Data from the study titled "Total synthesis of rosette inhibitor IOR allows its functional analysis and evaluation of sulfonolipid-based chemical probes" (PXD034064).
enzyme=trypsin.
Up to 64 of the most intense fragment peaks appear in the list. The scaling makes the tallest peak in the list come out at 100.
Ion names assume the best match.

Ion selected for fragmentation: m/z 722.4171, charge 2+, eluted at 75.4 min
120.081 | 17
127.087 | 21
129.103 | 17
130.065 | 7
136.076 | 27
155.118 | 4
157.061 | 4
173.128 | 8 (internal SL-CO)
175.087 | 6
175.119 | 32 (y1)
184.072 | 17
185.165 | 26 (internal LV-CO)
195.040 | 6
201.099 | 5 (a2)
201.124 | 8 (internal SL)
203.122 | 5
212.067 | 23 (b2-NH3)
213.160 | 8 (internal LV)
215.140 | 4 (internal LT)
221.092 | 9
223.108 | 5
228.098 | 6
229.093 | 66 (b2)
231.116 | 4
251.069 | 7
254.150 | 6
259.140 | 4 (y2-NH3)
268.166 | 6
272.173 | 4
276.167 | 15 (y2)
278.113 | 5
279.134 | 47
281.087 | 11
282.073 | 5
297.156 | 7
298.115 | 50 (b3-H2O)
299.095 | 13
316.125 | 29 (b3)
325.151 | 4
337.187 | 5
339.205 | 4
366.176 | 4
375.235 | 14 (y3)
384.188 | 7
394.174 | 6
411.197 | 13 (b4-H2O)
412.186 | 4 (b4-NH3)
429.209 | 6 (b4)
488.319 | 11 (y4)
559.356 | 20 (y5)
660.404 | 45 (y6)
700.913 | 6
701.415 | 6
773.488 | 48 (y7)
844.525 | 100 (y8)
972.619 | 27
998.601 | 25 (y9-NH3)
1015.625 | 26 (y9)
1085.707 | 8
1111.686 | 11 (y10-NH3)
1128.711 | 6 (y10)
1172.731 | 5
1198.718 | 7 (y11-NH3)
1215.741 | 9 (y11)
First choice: NNSLK(carb)ALTALVTR [0.90]
Modified residues: carbamylation on K5
Molecular formula: C61H110N20O20
Error: -0.6 ppm
Matched intensity: 64%
Cleavages seen: 11 of 12
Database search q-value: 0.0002
Protein's organism: Salpingoeca rosetta
Precursor neutral mass: 1442.820 Da
Residues whose order the peaks leave open: none